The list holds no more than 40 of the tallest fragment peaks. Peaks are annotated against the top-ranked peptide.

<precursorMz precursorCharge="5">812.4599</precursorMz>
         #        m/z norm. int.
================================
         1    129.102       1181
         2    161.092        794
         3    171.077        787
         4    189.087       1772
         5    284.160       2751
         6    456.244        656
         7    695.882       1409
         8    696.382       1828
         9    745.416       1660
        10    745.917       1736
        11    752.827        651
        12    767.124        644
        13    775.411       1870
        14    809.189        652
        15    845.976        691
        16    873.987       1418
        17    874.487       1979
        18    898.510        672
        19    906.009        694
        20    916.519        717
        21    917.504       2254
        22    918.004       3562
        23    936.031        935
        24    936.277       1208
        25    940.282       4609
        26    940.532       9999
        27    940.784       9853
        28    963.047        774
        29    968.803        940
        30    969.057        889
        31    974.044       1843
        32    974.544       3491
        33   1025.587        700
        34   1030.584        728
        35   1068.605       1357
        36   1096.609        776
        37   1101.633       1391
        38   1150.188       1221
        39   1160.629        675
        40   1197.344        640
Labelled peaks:
695.882 y12 2+
745.416 y13 2+ +V
873.987 y16 2+ +GSL
917.504 y17 2+ +S
974.044 y18 2+ +L
1030.584 y19 2+ +I
189.087 b2 +TS
171.077 b2-H2O
284.160 b3-H2O
161.092 a2
456.244 internal PASSL
696.382 y12 2+ iso1
745.917 y13 2+ iso1
874.487 y16 2+ iso1
918.004 y17 2+ iso1
974.544 y18 2+ iso1
Proposed peptides:
1. TSLPASSLVETVANKIKQMILSGSLVNILPGERELGHR, 60%
2. anything else, 40%
Precursor neutral mass: 4057.263 Da

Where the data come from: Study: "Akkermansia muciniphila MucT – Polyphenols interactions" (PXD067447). Source species: Akkermansia muciniphila ATCC BAA-835. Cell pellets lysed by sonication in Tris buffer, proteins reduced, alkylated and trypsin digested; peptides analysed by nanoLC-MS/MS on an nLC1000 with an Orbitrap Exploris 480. Recorded for this sample: strain: MucT (ATCC BAA-835); material: cells; medium: basal medium; treatment: vehicle control; time: 21 h. The proteins underwent trypsin digestion. Instrument: Orbitrap Exploris 480, HCD.